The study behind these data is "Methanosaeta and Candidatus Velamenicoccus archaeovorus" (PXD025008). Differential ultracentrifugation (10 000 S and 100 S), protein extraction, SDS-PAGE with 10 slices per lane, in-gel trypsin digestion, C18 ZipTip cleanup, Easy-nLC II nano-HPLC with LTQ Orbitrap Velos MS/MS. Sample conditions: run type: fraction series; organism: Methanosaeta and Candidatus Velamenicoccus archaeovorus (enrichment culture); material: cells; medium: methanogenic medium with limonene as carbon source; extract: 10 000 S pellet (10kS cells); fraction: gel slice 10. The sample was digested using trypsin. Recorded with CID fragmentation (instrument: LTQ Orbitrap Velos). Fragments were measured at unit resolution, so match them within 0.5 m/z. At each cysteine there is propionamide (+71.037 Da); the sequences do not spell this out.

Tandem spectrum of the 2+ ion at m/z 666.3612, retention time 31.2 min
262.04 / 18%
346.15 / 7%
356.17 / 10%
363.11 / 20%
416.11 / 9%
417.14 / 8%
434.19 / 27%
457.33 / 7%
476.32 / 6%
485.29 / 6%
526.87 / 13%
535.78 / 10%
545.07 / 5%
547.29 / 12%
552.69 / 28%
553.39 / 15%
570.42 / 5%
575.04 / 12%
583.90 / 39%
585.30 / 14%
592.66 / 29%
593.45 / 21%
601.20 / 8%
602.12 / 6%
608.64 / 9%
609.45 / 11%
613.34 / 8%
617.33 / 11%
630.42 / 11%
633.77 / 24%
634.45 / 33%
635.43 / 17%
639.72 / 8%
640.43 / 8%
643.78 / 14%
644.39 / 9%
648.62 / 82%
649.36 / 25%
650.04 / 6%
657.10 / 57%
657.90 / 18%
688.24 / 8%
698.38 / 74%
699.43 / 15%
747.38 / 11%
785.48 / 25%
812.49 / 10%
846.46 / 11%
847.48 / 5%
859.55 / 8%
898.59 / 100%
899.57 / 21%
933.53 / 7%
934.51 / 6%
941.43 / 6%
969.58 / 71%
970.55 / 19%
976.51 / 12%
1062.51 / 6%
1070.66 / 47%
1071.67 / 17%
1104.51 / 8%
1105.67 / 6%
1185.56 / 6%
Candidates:
  KAGVTQISIATNE [confident]
Mass error: -1.0 ppm; Matched intensity: 56%; Bonds covered: 8 of 12; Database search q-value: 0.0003; Precursor neutral mass: 1330.708 Da; Stretches of unproven order: K1-V4, N12-E13
Peak annotations:
ion	m/z
y(2)	262.04
y(3)	363.11
y(4)	434.19
y(5)	547.29
y(6)	634.45
y(7)	747.38
y(9)	976.51
b(4)	356.17
b(5)	457.33
b(6)	585.30
b(7)	698.38
b(8)	785.48
b(9)	898.59
b(10)	969.58
b(10)^2+	485.29
b(11)	1070.66
b(11)^2+	535.78
y(3)-NH3	346.15
y(6)-NH3	617.33
y(12)-H2O	1185.56
precursor-H2O^2+	657.10
y(6) M+1	635.43
b(7) M+1	699.43
b(9) M+1	899.57
b(10) M+1	970.55
b(11) M+1	1071.67